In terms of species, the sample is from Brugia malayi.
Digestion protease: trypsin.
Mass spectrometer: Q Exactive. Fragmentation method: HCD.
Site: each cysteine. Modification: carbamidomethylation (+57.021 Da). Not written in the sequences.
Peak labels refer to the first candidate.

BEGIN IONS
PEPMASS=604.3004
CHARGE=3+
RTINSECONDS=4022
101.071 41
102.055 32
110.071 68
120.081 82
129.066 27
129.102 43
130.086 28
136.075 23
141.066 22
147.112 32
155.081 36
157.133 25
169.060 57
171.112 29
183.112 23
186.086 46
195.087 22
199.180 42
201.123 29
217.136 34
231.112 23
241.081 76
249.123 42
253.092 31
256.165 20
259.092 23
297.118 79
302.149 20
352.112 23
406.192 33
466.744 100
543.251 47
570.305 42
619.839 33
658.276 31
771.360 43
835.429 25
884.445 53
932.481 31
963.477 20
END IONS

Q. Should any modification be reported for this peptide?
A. No, none to report.

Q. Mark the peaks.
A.
147.11 → y1
406.19 → y4
543.25 → y5
658.28 → y6
771.36 → y7
884.45 → y8
570.31 → y11++
619.84 → y12++
129.10 → y1-H2O
130.09 → y1-NH3
195.09 → y4-NH3++
169.06 → b2-H2O
297.12 → b3-H2O
102.06 → a1
256.17 → int(AAI)
101.07 → immonium Q
110.07 → immonium H

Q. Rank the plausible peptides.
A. EGQEEVAAILIDHGSDK [0.99]

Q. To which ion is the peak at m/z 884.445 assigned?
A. The m/z 884.445 peak is y8, meaning the last 8 residues (LIDHGSDK), charge 1+.

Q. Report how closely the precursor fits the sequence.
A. Calculated m/z: 604.2988; error: +2.7 ppm.

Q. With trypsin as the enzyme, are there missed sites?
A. Missed sites: 0.